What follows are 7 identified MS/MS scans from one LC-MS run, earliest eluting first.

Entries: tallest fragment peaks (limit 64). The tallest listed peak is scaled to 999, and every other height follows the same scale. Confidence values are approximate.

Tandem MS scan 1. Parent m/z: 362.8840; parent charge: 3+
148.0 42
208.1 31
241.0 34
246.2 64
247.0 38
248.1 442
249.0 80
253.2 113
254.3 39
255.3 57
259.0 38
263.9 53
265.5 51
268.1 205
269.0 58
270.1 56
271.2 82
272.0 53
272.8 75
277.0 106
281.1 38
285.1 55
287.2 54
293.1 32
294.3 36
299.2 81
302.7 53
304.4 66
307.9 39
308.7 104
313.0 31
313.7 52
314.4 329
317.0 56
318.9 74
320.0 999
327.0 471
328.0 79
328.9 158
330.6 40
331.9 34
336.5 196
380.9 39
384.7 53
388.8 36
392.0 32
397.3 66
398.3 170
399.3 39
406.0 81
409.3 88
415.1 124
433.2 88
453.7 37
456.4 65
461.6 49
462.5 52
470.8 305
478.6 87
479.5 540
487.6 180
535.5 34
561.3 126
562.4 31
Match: IRKQKREE - secure
Ion assignments:
148.0 42 y(1)+
208.1 31 unassigned
241.0 34 unassigned
246.2 64 unassigned
247.0 38 unassigned
248.1 442 unassigned
249.0 80 unassigned
253.2 113 b(2)-NH3+
254.3 39 unassigned
255.3 57 unassigned
259.0 38 unassigned
263.9 53 unassigned
265.5 51 unassigned
268.1 205 unassigned
269.0 58 unassigned
270.1 56 unassigned
271.2 82 b(6)+++
272.0 53 unassigned
272.8 75 unassigned
277.0 106 y(2)+
281.1 38 unassigned
285.1 55 unassigned
287.2 54 unassigned
293.1 32 unassigned
294.3 36 unassigned
299.2 81 unassigned
302.7 53 unassigned
304.4 66 unassigned
307.9 39 unassigned
308.7 104 unassigned
313.0 31 unassigned
313.7 52 unassigned
314.4 329 unassigned
317.0 56 unassigned
318.9 74 unassigned
320.0 999 unassigned
327.0 471 unassigned
328.0 79 unassigned
328.9 158 unassigned
330.6 40 unassigned
331.9 34 unassigned
336.5 196 unassigned
380.9 39 unassigned
384.7 53 unassigned
388.8 36 unassigned
392.0 32 unassigned
397.3 66 unassigned
398.3 170 b(3)+
399.3 39 b(3)+ isotope
406.0 81 b(6)++
409.3 88 y(6)++
415.1 124 y(3)-H2O+
433.2 88 y(3)+
453.7 37 unassigned
456.4 65 unassigned
461.6 49 unassigned
462.5 52 unassigned
470.8 305 unassigned
478.6 87 unassigned
479.5 540 unassigned
487.6 180 y(7)++
535.5 34 unassigned
561.3 126 y(4)+
562.4 31 y(4)+ isotope

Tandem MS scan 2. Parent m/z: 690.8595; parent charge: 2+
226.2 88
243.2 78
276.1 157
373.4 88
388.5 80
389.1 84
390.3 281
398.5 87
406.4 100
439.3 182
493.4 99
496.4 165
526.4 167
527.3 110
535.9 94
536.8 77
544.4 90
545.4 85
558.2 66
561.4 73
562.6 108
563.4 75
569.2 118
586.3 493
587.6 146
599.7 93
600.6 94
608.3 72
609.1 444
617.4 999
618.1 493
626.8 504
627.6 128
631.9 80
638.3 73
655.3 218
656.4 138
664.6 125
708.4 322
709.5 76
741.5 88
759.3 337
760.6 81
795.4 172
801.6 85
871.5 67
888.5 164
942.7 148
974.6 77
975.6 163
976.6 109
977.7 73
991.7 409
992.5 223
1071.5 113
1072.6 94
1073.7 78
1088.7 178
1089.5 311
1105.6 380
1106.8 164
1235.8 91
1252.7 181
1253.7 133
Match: KYNSSKSPVNKE - secure
Ion assignments:
226.2 88 unassigned
243.2 78 unassigned
276.1 157 y(2)+
373.4 88 unassigned
388.5 80 unassigned
389.1 84 b(3)-NH3+
390.3 281 y(3)+
398.5 87 b(7)++
406.4 100 unassigned
439.3 182 unassigned
493.4 99 b(4)+
496.4 165 b(9)++
526.4 167 unassigned
527.3 110 unassigned
535.9 94 unassigned
536.8 77 unassigned
544.4 90 unassigned
545.4 85 unassigned
558.2 66 unassigned
561.4 73 unassigned
562.6 108 unassigned
563.4 75 unassigned
569.2 118 y(5)-NH3+
586.3 493 y(5)+
587.6 146 unassigned
599.7 93 unassigned
600.6 94 unassigned
608.3 72 unassigned
609.1 444 unassigned
617.4 999 b(11)++
618.1 493 unassigned
626.8 504 y(11)++
627.6 128 unassigned
631.9 80 unassigned
638.3 73 unassigned
655.3 218 unassigned
656.4 138 unassigned
664.6 125 unassigned
708.4 322 b(6)+
709.5 76 b(6)+ isotope
741.5 88 unassigned
759.3 337 unassigned
760.6 81 unassigned
795.4 172 b(7)+
801.6 85 y(7)+
871.5 67 y(8)-NH3+
888.5 164 y(8)+
942.7 148 unassigned
974.6 77 b(9)-NH3+
975.6 163 y(9)+
976.6 109 y(9)+ isotope
977.7 73 unassigned
991.7 409 b(9)+
992.5 223 b(9)+ isotope
1071.5 113 y(10)-H2O+
1072.6 94 unassigned
1073.7 78 unassigned
1088.7 178 unassigned
1089.5 311 y(10)+
1105.6 380 b(10)+
1106.8 164 b(10)+ isotope
1235.8 91 unassigned
1252.7 181 y(11)+
1253.7 133 y(11)+ isotope

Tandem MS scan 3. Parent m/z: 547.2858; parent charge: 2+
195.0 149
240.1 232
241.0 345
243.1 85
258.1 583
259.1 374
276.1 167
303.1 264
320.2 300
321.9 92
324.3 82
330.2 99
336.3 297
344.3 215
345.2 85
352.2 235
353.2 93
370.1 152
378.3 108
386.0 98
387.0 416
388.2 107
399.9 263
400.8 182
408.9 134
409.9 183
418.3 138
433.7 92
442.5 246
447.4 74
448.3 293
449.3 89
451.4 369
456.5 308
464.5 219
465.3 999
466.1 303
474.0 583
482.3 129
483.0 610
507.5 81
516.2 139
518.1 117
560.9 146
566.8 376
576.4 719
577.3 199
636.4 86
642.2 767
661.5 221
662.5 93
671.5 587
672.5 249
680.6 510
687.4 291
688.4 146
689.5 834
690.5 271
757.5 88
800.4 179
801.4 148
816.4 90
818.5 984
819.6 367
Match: YRQKIEQE - secure
Ion assignments:
195.0 149 unassigned
240.1 232 unassigned
241.0 345 unassigned
243.1 85 unassigned
258.1 583 unassigned
259.1 374 unassigned
276.1 167 y(2)+
303.1 264 b(2)-NH3+
320.2 300 b(2)+
321.9 92 unassigned
324.3 82 unassigned
330.2 99 unassigned
336.3 297 unassigned
344.3 215 unassigned
345.2 85 unassigned
352.2 235 unassigned
353.2 93 unassigned
370.1 152 unassigned
378.3 108 unassigned
386.0 98 unassigned
387.0 416 unassigned
388.2 107 unassigned
399.9 263 unassigned
400.8 182 unassigned
408.9 134 unassigned
409.9 183 unassigned
418.3 138 unassigned
433.7 92 unassigned
442.5 246 unassigned
447.4 74 unassigned
448.3 293 b(3)+
449.3 89 b(3)+ isotope
451.4 369 unassigned
456.5 308 unassigned
464.5 219 unassigned
465.3 999 unassigned
466.1 303 unassigned
474.0 583 b(7)++
482.3 129 unassigned
483.0 610 unassigned
507.5 81 unassigned
516.2 139 unassigned
518.1 117 unassigned
560.9 146 unassigned
566.8 376 unassigned
576.4 719 b(4)+
577.3 199 b(4)+ isotope
636.4 86 unassigned
642.2 767 unassigned
661.5 221 unassigned
662.5 93 unassigned
671.5 587 b(5)-H2O+
672.5 249 b(5)-H2O+ isotope
680.6 510 unassigned
687.4 291 unassigned
688.4 146 unassigned
689.5 834 b(5)+
690.5 271 b(5)+ isotope
757.5 88 unassigned
800.4 179 b(6)-H2O+
801.4 148 unassigned
816.4 90 unassigned
818.5 984 b(6)+
819.6 367 b(6)+ isotope

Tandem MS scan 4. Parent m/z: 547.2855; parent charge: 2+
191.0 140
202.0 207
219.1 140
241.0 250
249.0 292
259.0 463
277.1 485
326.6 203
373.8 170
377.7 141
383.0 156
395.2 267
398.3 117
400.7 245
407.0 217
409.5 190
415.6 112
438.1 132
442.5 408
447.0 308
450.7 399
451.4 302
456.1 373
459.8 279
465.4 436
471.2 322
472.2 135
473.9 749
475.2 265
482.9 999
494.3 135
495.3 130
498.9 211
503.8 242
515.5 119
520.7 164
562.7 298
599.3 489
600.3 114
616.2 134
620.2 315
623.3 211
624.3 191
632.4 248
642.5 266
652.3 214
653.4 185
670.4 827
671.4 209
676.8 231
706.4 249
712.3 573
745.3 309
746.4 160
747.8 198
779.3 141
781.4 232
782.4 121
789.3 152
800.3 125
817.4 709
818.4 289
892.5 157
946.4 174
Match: SNLRKAFEE - secure
Ion assignments:
191.0 140 unassigned
202.0 207 b(2)+
219.1 140 unassigned
241.0 250 unassigned
249.0 292 unassigned
259.0 463 unassigned
277.1 485 y(2)+
326.6 203 unassigned
373.8 170 unassigned
377.7 141 unassigned
383.0 156 unassigned
395.2 267 unassigned
398.3 117 unassigned
400.7 245 unassigned
407.0 217 unassigned
409.5 190 unassigned
415.6 112 unassigned
438.1 132 unassigned
442.5 408 unassigned
447.0 308 y(7)++
450.7 399 unassigned
451.4 302 unassigned
456.1 373 unassigned
459.8 279 unassigned
465.4 436 unassigned
471.2 322 b(4)+
472.2 135 b(4)+ isotope
473.9 749 b(8)++
475.2 265 unassigned
482.9 999 unassigned
494.3 135 unassigned
495.3 130 unassigned
498.9 211 unassigned
503.8 242 y(8)++
515.5 119 unassigned
520.7 164 unassigned
562.7 298 unassigned
599.3 489 b(5)+
600.3 114 b(5)+ isotope
616.2 134 unassigned
620.2 315 unassigned
623.3 211 y(5)+
624.3 191 unassigned
632.4 248 unassigned
642.5 266 unassigned
652.3 214 b(6)-H2O+
653.4 185 unassigned
670.4 827 b(6)+
671.4 209 b(6)+ isotope
676.8 231 unassigned
706.4 249 unassigned
712.3 573 unassigned
745.3 309 unassigned
746.4 160 unassigned
747.8 198 unassigned
779.3 141 y(6)+
781.4 232 unassigned
782.4 121 unassigned
789.3 152 unassigned
800.3 125 unassigned
817.4 709 b(7)+
818.4 289 b(7)+ isotope
892.5 157 y(7)+
946.4 174 unassigned

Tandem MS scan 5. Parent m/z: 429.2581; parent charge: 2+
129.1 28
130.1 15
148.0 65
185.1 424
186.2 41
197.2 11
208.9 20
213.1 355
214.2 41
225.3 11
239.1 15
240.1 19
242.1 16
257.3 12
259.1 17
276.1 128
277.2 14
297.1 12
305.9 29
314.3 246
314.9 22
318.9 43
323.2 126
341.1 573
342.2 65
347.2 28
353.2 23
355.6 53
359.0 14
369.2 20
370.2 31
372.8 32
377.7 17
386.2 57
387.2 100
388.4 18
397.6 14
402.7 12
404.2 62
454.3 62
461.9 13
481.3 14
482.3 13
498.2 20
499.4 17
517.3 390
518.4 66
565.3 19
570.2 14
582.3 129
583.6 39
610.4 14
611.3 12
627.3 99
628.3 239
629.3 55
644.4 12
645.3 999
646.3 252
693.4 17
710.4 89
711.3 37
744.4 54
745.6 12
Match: LVQLQKE - secure
Ion assignments:
129.1 28 unassigned
130.1 15 unassigned
148.0 65 y(1)+
185.1 424 a(2)+
186.2 41 unassigned
197.2 11 unassigned
208.9 20 unassigned
213.1 355 b(2)+
214.2 41 unassigned
225.3 11 unassigned
239.1 15 unassigned
240.1 19 unassigned
242.1 16 unassigned
257.3 12 unassigned
259.1 17 unassigned
276.1 128 y(2)+
277.2 14 unassigned
297.1 12 unassigned
305.9 29 unassigned
314.3 246 y(5)-H2O++
314.9 22 unassigned
318.9 43 unassigned
323.2 126 b(3)-H2O+
341.1 573 b(3)+
342.2 65 unassigned
347.2 28 unassigned
353.2 23 unassigned
355.6 53 unassigned
359.0 14 unassigned
369.2 20 unassigned
370.2 31 unassigned
372.8 32 y(6)++
377.7 17 unassigned
386.2 57 y(3)-H2O+
387.2 100 y(3)-NH3+
388.4 18 unassigned
397.6 14 unassigned
402.7 12 unassigned
404.2 62 y(3)+
454.3 62 b(4)+
461.9 13 unassigned
481.3 14 unassigned
482.3 13 unassigned
498.2 20 unassigned
499.4 17 unassigned
517.3 390 y(4)+
518.4 66 y(4)+ isotope
565.3 19 unassigned
570.2 14 unassigned
582.3 129 b(5)+
583.6 39 unassigned
610.4 14 unassigned
611.3 12 unassigned
627.3 99 y(5)-H2O+
628.3 239 y(5)-NH3+
629.3 55 y(5)-NH3+ isotope
644.4 12 unassigned
645.3 999 y(5)+
646.3 252 y(5)+ isotope
693.4 17 unassigned
710.4 89 b(6)+
711.3 37 b(6)+ isotope
744.4 54 y(6)+
745.6 12 unassigned

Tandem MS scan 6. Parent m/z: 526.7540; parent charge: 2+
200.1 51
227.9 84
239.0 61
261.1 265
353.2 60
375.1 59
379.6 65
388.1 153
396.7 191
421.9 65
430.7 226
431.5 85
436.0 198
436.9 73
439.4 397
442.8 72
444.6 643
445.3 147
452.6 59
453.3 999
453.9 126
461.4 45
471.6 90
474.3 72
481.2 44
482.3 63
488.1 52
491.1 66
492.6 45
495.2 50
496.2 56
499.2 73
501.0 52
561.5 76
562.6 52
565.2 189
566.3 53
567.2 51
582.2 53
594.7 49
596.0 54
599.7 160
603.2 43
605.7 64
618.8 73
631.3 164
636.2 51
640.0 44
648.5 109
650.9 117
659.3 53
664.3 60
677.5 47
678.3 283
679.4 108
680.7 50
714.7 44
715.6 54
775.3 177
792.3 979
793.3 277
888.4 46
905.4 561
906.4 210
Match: THNPDLNIE - secure
Ion assignments:
200.1 51 unassigned
227.9 84 unassigned
239.0 61 b(2)+
261.1 265 y(2)+
353.2 60 b(3)+
375.1 59 y(3)+
379.6 65 unassigned
388.1 153 unassigned
396.7 191 b(7)++
421.9 65 unassigned
430.7 226 unassigned
431.5 85 unassigned
436.0 198 unassigned
436.9 73 unassigned
439.4 397 unassigned
442.8 72 unassigned
444.6 643 unassigned
445.3 147 unassigned
452.6 59 unassigned
453.3 999 b(8)++
453.9 126 unassigned
461.4 45 unassigned
471.6 90 unassigned
474.3 72 unassigned
481.2 44 unassigned
482.3 63 unassigned
488.1 52 unassigned
491.1 66 unassigned
492.6 45 unassigned
495.2 50 unassigned
496.2 56 unassigned
499.2 73 unassigned
501.0 52 unassigned
561.5 76 unassigned
562.6 52 unassigned
565.2 189 b(5)+
566.3 53 b(5)+ isotope
567.2 51 unassigned
582.2 53 unassigned
594.7 49 unassigned
596.0 54 unassigned
599.7 160 unassigned
603.2 43 y(5)+
605.7 64 unassigned
618.8 73 unassigned
631.3 164 unassigned
636.2 51 unassigned
640.0 44 unassigned
648.5 109 unassigned
650.9 117 unassigned
659.3 53 unassigned
664.3 60 unassigned
677.5 47 unassigned
678.3 283 b(6)+
679.4 108 b(6)+ isotope
680.7 50 unassigned
714.7 44 unassigned
715.6 54 unassigned
775.3 177 b(7)-NH3+
792.3 979 b(7)+
793.3 277 b(7)+ isotope
888.4 46 b(8)-NH3+
905.4 561 b(8)+
906.4 210 b(8)+ isotope

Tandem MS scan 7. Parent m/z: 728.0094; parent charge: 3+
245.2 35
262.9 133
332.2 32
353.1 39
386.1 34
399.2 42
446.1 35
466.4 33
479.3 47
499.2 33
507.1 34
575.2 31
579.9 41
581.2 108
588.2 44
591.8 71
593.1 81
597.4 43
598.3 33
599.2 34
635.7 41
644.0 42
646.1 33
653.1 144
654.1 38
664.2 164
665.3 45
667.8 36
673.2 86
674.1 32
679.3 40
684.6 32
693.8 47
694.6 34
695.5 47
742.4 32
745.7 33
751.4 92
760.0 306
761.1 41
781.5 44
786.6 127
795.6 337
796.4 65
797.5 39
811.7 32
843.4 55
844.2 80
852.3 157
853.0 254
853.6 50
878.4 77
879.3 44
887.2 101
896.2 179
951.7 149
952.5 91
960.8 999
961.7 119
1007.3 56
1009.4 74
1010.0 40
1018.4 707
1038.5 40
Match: KEKINAINTYEDVANSEDE - secure
Ion assignments:
245.2 35 unassigned
262.9 133 y(2)+
332.2 32 unassigned
353.1 39 unassigned
386.1 34 unassigned
399.2 42 b(7)++
446.1 35 unassigned
466.4 33 unassigned
479.3 47 y(4)+
499.2 33 unassigned
507.1 34 unassigned
575.2 31 y(5)-H2O+
579.9 41 unassigned
581.2 108 unassigned
588.2 44 unassigned
591.8 71 unassigned
593.1 81 y(5)+
597.4 43 unassigned
598.3 33 unassigned
599.2 34 unassigned
635.7 41 unassigned
644.0 42 unassigned
646.1 33 unassigned
653.1 144 b(11)++
654.1 38 unassigned
664.2 164 y(6)+
665.3 45 y(6)+ isotope
667.8 36 unassigned
673.2 86 unassigned
674.1 32 unassigned
679.3 40 unassigned
684.6 32 unassigned
693.8 47 unassigned
694.6 34 unassigned
695.5 47 unassigned
742.4 32 unassigned
745.7 33 unassigned
751.4 92 unassigned
760.0 306 b(13)++
761.1 41 unassigned
781.5 44 unassigned
786.6 127 b(14)-H2O++
795.6 337 b(14)++
796.4 65 unassigned
797.5 39 unassigned
811.7 32 unassigned
843.4 55 unassigned
844.2 80 unassigned
852.3 157 b(15)++
853.0 254 unassigned
853.6 50 unassigned
878.4 77 y(8)+
879.3 44 y(8)+ isotope
887.2 101 b(16)-H2O++
896.2 179 b(16)++
951.7 149 b(17)-H2O++
952.5 91 unassigned
960.8 999 b(17)++
961.7 119 unassigned
1007.3 56 y(9)+
1009.4 74 unassigned
1010.0 40 unassigned
1018.4 707 b(18)++
1038.5 40 unassigned

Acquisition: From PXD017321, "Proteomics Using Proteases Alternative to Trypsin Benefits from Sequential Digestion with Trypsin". The sample under study is from Schizosaccharomyces pombe OY26. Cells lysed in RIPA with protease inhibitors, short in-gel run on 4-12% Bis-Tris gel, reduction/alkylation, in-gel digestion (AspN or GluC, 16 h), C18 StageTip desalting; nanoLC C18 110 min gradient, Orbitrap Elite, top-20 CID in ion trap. Recorded for this sample: strain: oy26; material: whole cell lysate; extract: in-gel digest with GluC. Peptides were produced with Glu-C as the protease. Mass spectrometer: LTQ Orbitrap Elite. Fragmentation method: CID. MS2 resolution: low (0.5 m/z tolerance).